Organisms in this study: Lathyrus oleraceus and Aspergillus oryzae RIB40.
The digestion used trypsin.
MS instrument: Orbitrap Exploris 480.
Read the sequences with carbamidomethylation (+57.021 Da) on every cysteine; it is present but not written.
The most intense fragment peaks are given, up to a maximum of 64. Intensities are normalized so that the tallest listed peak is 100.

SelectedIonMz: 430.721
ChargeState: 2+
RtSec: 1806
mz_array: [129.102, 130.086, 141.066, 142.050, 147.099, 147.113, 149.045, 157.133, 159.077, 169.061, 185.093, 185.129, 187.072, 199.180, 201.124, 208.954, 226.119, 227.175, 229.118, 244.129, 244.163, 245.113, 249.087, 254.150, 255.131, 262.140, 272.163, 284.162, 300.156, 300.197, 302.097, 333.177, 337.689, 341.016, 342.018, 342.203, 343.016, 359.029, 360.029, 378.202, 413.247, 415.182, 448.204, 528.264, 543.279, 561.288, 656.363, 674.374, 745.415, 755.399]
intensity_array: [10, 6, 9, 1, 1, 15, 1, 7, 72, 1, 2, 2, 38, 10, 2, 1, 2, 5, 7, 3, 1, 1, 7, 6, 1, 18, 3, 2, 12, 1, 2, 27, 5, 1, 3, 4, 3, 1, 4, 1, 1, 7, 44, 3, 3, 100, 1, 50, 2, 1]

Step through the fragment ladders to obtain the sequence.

Since the precursor at m/z 430.721 has charge 2+, its neutral mass is 859.427 Da.

Start at 19.018 (water plus a proton) and follow the y series from the C-terminus:
y1 147.113: +128.095 = K
y2 262.140: +115.027 = D
y3 333.177: +71.037 = A
y4 448.204: +115.027 = D
y5 561.288: +113.084 = L/I
y6 674.374: +113.086 = L/I
y7 745.415: +71.041 = A
Going from the last y ion to the whole peptide (MH+): 115.02 = D

b ions: N-terminus first, starting mass one proton (1.007):
b(n) 187.072: +186.065 = a mass that would fit W, or A + D, or E + G
b(n) 300.156: +113.084 = L/I
b(n) 528.264: +228.108 = a mass that would fit D + L/I, or E + V, or M + P
Last b ion to MH+ minus water: 314.16 = a mass that would fit K + W

The matched peptide is DAILDADK, calculated mass 859.429 Da. The ladders do not distinguish L from I.

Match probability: 99%
Fragment matches: 561.288 = y5, 159.077 = a2, 674.374 = y6, 448.204 = y4, 187.072 = b2, 333.177 = y3, 262.140 = y2, 147.113 = y1, 300.156 = b3, 129.102 = y1-H2O, 199.180 = IL-CO internal, 157.133 = AI-CO internal, 415.182 = LDAD internal, 229.118 = LD internal, 130.086 = y1-NH3, 227.175 = IL internal, 337.689 = y6++, 342.203 = ILD internal, 528.264 = b5, 272.163 = a3, 543.279 = y5-H2O, 244.129 = y2-H2O, 745.415 = y7, 185.129 = AI internal, 302.097 = DAD internal, 201.124 = LD-CO internal, 169.061 = b2-H2O, 245.113 = y2-NH3, 656.363 = y6-H2O